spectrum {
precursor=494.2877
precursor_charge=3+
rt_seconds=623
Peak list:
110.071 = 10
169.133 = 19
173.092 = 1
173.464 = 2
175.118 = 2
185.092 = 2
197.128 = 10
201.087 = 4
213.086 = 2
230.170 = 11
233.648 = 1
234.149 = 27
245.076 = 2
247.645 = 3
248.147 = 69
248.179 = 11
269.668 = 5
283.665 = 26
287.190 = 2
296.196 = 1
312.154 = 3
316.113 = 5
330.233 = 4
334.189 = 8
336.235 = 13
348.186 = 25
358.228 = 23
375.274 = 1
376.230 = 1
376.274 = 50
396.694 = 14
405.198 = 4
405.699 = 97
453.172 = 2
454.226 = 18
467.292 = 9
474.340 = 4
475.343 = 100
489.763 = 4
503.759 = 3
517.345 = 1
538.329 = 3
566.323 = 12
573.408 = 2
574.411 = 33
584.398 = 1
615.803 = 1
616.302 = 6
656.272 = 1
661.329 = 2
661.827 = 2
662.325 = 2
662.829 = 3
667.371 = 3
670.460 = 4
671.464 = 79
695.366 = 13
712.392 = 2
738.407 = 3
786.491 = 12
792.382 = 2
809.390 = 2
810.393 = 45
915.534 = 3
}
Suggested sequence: (tmt)-GAHAEDPVVK(tmt) - very strong
PTMs: a TMT 6/10/11-plex tag on the N-terminus and a TMT 6/10/11-plex tag on K10
Elemental formula: C60[13C]8H111N15[15N]2O19
Precursor error: -2.6 ppm
Intensity explained: 87%
Bonds covered: 9 of 9
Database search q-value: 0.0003
From protein: Uncharacterized protein (CTHT_0010920, G0S0R0)
Location: 419-428
Taxon: Chaetomium thermophilum
Precursor neutral mass: 1479.841 Da
Residues whose order the peaks leave open: none
Peak labels:
110.071 immonium H
169.133 PV-28 internal
173.092 AE-28 internal
185.092 DP-28 internal
197.128 PV internal
201.087 AE internal
213.086 DP internal
230.170 intact tag
245.076 ED internal
248.147 b3(2+)
283.665 b4(2+)
287.190 b1
296.196 PVV internal
312.154 DPV internal
316.113 AED internal
330.233 a2
336.235 y4(2+)
348.186 b5(2+)
358.228 b2
376.274 y1
396.694 b6-18(2+)
405.699 b6(2+)
453.172 HAED internal
454.226 b7(2+)
467.292 a3
475.343 y2
503.759 b8(2+)
538.329 a4
566.323 b4
574.411 y3
667.371 a5
671.464 y4
695.366 b5
786.491 y5
792.382 b6-18
810.393 b6
915.534 y6

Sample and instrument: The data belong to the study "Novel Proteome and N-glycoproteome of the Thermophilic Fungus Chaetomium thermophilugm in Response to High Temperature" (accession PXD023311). The sample originates from Thermochaetoides thermophila. The sample: strain: CGMCC 3.17990; material: mycelium; medium: CCM medium; time: 3 days growth; temperature: 30, 50 and 55 °C mixed in one TMT set; fraction: 7. Digestion of the proteins employed trypsin. Spectra were recorded on Q Exactive Plus using HCD fragmentation.